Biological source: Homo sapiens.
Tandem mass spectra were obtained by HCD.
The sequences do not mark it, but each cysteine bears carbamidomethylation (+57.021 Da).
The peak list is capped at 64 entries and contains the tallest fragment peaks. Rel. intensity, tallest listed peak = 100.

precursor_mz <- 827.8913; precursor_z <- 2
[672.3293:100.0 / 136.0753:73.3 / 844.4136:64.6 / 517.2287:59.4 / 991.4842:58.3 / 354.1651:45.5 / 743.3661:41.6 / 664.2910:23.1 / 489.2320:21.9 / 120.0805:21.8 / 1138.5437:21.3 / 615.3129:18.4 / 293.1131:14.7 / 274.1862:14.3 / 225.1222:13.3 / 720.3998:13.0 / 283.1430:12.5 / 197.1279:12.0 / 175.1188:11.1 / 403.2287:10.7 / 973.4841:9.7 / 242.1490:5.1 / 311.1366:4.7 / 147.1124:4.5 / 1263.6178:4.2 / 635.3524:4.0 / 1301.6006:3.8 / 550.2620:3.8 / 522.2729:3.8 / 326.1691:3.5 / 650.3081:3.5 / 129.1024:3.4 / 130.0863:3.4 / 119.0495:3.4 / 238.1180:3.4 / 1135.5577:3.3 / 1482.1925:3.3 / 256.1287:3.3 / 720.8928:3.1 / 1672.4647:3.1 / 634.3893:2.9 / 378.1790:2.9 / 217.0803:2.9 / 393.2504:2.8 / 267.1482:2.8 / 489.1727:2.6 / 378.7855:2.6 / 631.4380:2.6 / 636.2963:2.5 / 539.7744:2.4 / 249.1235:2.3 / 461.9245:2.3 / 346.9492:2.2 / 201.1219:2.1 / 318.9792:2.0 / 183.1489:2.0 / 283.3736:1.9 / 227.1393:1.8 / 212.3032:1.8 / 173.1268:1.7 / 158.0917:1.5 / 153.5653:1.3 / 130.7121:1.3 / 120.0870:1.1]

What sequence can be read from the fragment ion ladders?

For the precursor at m/z 827.8913 in charge state 2+, the neutral mass is 1653.768 Da.

Series: y; read from: C-terminus; start: water plus a proton (19.018):
y1 175.1188: +156.1010 = R
y2 274.1862: +99.0674 = V
y3 403.2287: +129.0425 = E
y5 615.3129: +212.0842 = a gap (could be D + P, in either order)
y6 672.3293: +57.0164 = G
y7 743.3661: +71.0368 = A
y8 844.4136: +101.0475 = T
y9 991.4842: +147.0706 = F
y10 1138.5437: +147.0595 = F
y11 1301.6006: +163.0569 = Y
Gap between the last y ion and the whole peptide (MH+): 353.17 = an unassigned stretch

b-ion ladder, read starting at the N-terminus, from a single proton (1.007):
b ion 225.1222: +224.1149 = an unassigned stretch
b ion 354.1651: +129.0429 = E
b ion 517.2287: +163.0636 = Y
b ion 664.2910: +147.0623 = F

What the steps support is [224.1149 Da]EYFFTAG[212.0842 Da]EVR; they leave the rest open.

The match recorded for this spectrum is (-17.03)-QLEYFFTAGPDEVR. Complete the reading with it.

224.1149: (-17.03)-QL, 224.116 by calculation
212.0842: PD, 212.080 by calculation
Total: 1653.767 Da calculated, 1653.768 Da from the precursor.

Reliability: 99%
Annotation: 120.08 = imm. F, 136.08 = imm. Y, 158.09 = y1-NH3, 175.12 = y1, 197.13 = a2, 225.12 = b2, 249.12 = internal FT, 274.19 = y2, 283.14 = internal YF-CO, 293.11 = internal EY, 311.14 = internal YF, 326.17 = a3, 354.17 = b3, 403.23 = y3, 489.23 = a4, 517.23 = b4, 615.31 = y5, 636.30 = a5, 664.29 = b5, 672.33 = y6, 743.37 = y7, 844.41 = y8, 991.48 = y9, 1138.54 = y10, 1301.60 = y11